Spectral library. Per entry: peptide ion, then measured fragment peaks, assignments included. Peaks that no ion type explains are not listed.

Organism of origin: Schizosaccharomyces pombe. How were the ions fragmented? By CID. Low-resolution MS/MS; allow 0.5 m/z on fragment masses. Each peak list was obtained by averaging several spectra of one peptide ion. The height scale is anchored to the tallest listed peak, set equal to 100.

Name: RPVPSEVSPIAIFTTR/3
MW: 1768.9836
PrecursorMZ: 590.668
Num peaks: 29
276.20 13 y_2
377.20 26 y_3
383.30 10 b_7^2
417.80 10 b_8-18^2
426.70 52 b_8^2
459.90 98 y_8^2
466.30 12 b_9-18^2
475.30 14 b_9^2
503.40 29 y_9^2
506.30 10 y_4-18
524.30 60 y_4
532.00 33 b_10^2
537.30 9 b_5
553.10 10 y_10^2
558.40 14 b_11-18^2
567.30 100 b_11^2
624.00 93 b_12^2
637.40 43 y_5
666.30 12 b_6
697.60 54 b_13^2
708.40 33 y_6
739.10 11 b_14-18^2
748.10 53 b_14^2
765.40 24 b_7
852.50 56 b_8
853.50 20 b_8 M+1
918.60 43 y_8
919.50 14 y_8 M+1
1005.50 10 y_9
Confidence in the match: 0.99

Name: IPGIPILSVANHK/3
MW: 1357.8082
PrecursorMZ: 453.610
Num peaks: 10
328.30 3 y_6^2
416.10 100 y_12^3
469.30 4 y_4
490.00 10 y_9^2
575.00 32 y_11^2
591.40 4 b_6
592.50 1 b_6 M+1
623.60 62 y_12^2
655.40 5 y_6
656.50 1 y_6 M+1
Confidence in the match: 0.99